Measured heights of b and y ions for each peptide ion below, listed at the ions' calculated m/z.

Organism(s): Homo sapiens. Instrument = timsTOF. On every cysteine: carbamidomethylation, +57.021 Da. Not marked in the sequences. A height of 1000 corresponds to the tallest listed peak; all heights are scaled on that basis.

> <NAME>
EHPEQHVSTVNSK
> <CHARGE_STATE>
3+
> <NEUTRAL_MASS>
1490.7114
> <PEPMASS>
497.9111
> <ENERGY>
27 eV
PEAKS
[267.109 416] [b2]
[429.199 873] [b7(2+)]
[613.312 1000] [y11(2+)]
[635.336 295] [y6]
[673.310 805] [b12(2+)]
[681.842 893] [y12(2+)]
[734.404 510] [y7]
[758.322 309] [b6]
[871.463 221] [y8]
END

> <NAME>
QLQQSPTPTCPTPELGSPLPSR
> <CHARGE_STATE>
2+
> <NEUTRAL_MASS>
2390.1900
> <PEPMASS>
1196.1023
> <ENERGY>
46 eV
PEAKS
[359.204 977] [y3]
[569.341 427] [y5]
[585.299 1000] [b5]
[656.373 863] [y6]
[713.394 641] [y7]
[783.400 481] [b7]
[1052.573 282] [y10]
END

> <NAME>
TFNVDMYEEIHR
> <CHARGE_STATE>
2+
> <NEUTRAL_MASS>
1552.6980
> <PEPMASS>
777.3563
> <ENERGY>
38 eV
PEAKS
[249.123 456] [b2]
[312.178 595] [y2]
[363.166 333] [b3]
[425.262 679] [y3]
[462.235 367] [b4]
[554.305 439] [y4]
[577.262 1000] [b5]
[683.347 494] [y5]
[708.302 371] [b6]
[846.410 342] [y6]
[871.365 245] [b7]
[977.451 346] [y7]
[1000.408 494] [b8]
[1092.478 308] [y8]
[1191.546 629] [y9]
[1242.535 181] [b10]
[1305.589 536] [y10]
[1379.594 143] [b11]
END

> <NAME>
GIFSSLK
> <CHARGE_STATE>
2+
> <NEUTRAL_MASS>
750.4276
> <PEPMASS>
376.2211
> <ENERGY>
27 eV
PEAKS
[260.197 531] [y2]
[318.181 629] [b3]
[347.229 1000] [y3]
[492.245 852] [b5]
[581.329 691] [y5]
END

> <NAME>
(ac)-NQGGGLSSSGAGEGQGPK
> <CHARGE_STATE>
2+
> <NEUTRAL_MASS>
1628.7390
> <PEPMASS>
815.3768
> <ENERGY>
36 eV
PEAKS
[301.187 1000] [y3]
[399.162 449] [b4]
[456.184 739] [b5]
[569.268 449] [b6]
[656.300 283] [b7]
[672.331 877] [y7]
[743.368 478] [y8]
[800.390 500] [y9]
[830.364 500] [b9]
[887.422 551] [y10]
[974.454 420] [y11]
[1061.486 254] [y12]
[1174.570 870] [y13]
[1345.634 377] [y16]
END

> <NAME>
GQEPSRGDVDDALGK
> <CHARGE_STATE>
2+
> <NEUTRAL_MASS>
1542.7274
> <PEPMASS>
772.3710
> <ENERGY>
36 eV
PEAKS
[503.282 495] [y5]
[717.378 614] [y7]
[1156.487 1000] [b11]
[1227.524 495] [b12]
[1229.612 456] [y12]
[1340.608 713] [b13]
[1397.629 287] [b14]
END

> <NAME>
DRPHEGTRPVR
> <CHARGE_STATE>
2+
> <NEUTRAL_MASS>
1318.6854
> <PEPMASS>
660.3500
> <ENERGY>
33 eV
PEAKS
[272.135 1000] [b2]
[527.341 804] [y4]
[635.290 587] [b5]
[685.410 794] [y6]
[692.311 773] [b6]
[814.453 402] [y7]
[949.460 639] [b8]
[1048.565 557] [y9]
END

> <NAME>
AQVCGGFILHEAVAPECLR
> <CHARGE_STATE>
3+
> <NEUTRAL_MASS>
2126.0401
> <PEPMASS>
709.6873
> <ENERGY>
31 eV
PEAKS
[200.103 120] [b2]
[299.171 139] [b3]
[448.234 146] [y3]
[459.202 266] [b4]
[516.224 272] [b5]
[573.245 130] [b6]
[591.290 263] [y10(2+)]
[606.795 405] [b11(2+)]
[647.832 494] [y11(2+)]
[674.329 260] [y5]
[691.848 370] [b13(2+)]
[704.374 174] [y12(2+)]
[720.313 351] [b7]
[727.366 339] [b14(2+)]
[745.366 443] [y6]
[777.909 136] [y13(2+)]
[806.419 231] [y14(2+)]
[833.397 266] [b8]
[834.930 1000] [y15(2+)]
[844.435 104] [y7]
[914.945 358] [y16(2+)]
[915.472 250] [y8]
[946.482 184] [b9]
[964.479 468] [y17(2+)]
[1028.509 193] [y18(2+)]
[1044.514 111] [y9]
[1181.573 171] [y10]
END

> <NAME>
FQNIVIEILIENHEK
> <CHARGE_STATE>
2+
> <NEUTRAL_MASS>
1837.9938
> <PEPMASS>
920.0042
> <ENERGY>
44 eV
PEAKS
[276.134 369] [b2]
[390.177 1000] [b3]
[413.214 278] [y3]
[503.261 294] [b4]
[527.257 278] [y4]
[602.330 369] [b5]
[656.300 157] [y5]
[715.414 200] [b6]
[769.384 451] [y6]
[844.456 376] [b7]
[882.468 533] [y7]
[957.540 259] [b8]
[995.552 286] [y8]
[1070.625 467] [b9]
[1124.595 110] [y9]
[1183.708 259] [b10]
[1237.679 157] [y10]
[1312.751 153] [b11]
[1336.747 369] [y11]
[1449.831 216] [y12]
END

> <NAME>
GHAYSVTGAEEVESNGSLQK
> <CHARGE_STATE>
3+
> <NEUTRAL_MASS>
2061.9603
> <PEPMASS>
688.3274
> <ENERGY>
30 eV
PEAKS
[275.171 383] [y2]
[388.255 260] [y3]
[422.701 417] [b9(2+)]
[429.188 288] [b4]
[475.287 158] [y4]
[481.251 316] [y9(2+)]
[487.222 333] [b10(2+)]
[516.220 161] [b5]
[532.309 477] [y5]
[551.744 1000] [b11(2+)]
[601.278 221] [b12(2+)]
[610.294 568] [y11(2+)]
[615.289 312] [b6]
[646.352 158] [y6]
[665.799 326] [b13(2+)]
[674.323 337] [y13(2+)]
[709.315 182] [b14(2+)]
[716.336 400] [b7]
[733.384 554] [y7]
[766.337 207] [b15(2+)]
[773.358 302] [b8]
[774.381 158] [y15(2+)]
[844.395 526] [b9]
[862.427 165] [y8]
[899.429 393] [y17(2+)]
[958.935 305] [b19(2+)]
[961.495 246] [y9]
[973.437 239] [b10]
[1090.537 330] [y10]
[1102.480 523] [b11]
[1201.548 147] [b12]
[1219.580 91] [y11]
END

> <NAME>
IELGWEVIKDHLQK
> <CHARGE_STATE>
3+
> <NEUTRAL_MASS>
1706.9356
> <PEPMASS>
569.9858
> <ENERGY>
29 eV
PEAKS
[243.134 332] [b2]
[388.255 209] [y3]
[413.239 214] [b4]
[490.798 269] [y8(2+)]
[525.314 149] [y4]
[599.319 149] [b5]
[640.341 180] [y5]
[648.359 431] [y10(2+)]
[676.870 306] [y11(2+)]
[717.393 257] [b12(2+)]
[728.361 292] [b6]
[733.412 1000] [y12(2+)]
[768.436 243] [y6]
[797.933 500] [y13(2+)]
[827.430 106] [b7]
[881.520 137] [y7]
[980.589 131] [y8]
[1109.631 120] [y9]
END

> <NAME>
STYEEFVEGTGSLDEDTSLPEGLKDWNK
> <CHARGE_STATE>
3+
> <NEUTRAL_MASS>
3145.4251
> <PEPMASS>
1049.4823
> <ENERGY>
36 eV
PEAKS
[352.150 443] [b3]
[447.235 310] [y3]
[481.193 705] [b4]
[543.783 665] [y9(2+)]
[562.262 271] [y4]
[600.325 828] [y10(2+)]
[610.235 379] [b5]
[643.841 522] [y11(2+)]
[690.357 320] [y5]
[757.304 837] [b6]
[803.441 502] [y6]
[816.399 463] [y14(2+)]
[856.372 601] [b7]
[860.462 182] [y7]
[873.913 266] [y15(2+)]
[930.455 428] [y16(2+)]
[973.971 527] [y17(2+)]
[985.415 192] [b8]
[1002.481 276] [y18(2+)]
[1042.436 251] [b9]
[1053.005 404] [y19(2+)]
[1081.516 1000] [y20(2+)]
[1086.558 527] [y9]
[1143.484 424] [b10]
[1146.037 601] [y21(2+)]
[1195.572 374] [y22(2+)]
[1269.106 502] [y23(2+)]
[1287.538 118] [b12]
[1333.627 350] [y24(2+)]
[1350.606 438] [b25(2+)]
[1387.722 315] [y12]
[1398.148 301] [y25(2+)]
[1515.649 192] [b14]
END

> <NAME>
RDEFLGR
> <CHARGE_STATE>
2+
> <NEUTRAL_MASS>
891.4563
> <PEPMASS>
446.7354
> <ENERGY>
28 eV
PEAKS
[232.140 665] [y2]
[272.135 641] [b2]
[345.224 641] [y3]
[401.178 477] [b3]
[492.293 600] [y4]
[548.246 1000] [b4]
[621.336 624] [y5]
[661.330 512] [b5]
[718.352 847] [b6]
[736.362 912] [y6]
END